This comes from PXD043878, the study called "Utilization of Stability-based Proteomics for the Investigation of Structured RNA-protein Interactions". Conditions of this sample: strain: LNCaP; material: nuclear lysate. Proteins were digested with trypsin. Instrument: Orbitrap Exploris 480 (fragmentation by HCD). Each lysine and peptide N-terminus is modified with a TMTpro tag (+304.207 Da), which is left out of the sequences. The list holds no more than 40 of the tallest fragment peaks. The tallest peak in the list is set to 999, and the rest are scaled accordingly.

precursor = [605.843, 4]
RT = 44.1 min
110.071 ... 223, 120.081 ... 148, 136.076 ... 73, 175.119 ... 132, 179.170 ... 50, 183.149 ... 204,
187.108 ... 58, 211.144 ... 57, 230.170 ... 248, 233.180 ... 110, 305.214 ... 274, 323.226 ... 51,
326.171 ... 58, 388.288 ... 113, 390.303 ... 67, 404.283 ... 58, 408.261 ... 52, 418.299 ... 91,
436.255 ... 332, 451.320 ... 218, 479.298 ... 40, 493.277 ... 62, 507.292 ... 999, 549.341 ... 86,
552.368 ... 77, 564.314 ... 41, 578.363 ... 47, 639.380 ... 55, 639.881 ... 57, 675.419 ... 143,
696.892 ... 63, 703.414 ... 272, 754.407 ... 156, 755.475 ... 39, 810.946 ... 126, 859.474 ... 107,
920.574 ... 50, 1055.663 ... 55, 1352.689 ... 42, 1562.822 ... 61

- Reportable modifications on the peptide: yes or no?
  No, none.

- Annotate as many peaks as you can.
  183.15 is int PL-CO, 211.14 is int PL, 305.21 is intact tag, 326.17 is int PLD, 408.26 is a1, 436.26 is b1, 451.32 is y1, 479.30 is a2, 507.29 is b2, 552.37 is y2, 639.38 is y9++, 639.88 is y9++ 13C, 675.42 is a4, 696.89 is y10++, 703.41 is b4, 754.41 is y11++, 810.95 is y12++, 859.47 is y13++, 920.57 is y6

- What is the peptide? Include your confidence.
  MAPVPLDDSNRPASLTK
Reliability: 99%
Other candidates: none found

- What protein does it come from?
  Bcl-2-associated transcription factor 1 (BCLAF1, Q9NYF8), residues 551 to 567.

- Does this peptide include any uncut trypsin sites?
  Missed cleavages: none.

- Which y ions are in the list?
  y1, y2, y6, y9, y10, y11, y12 and y13.

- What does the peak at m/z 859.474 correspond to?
  The annotation at m/z 859.474 is y13++, which stands for the last 13 residues (PLDDSNRPASLTK), charge 2+.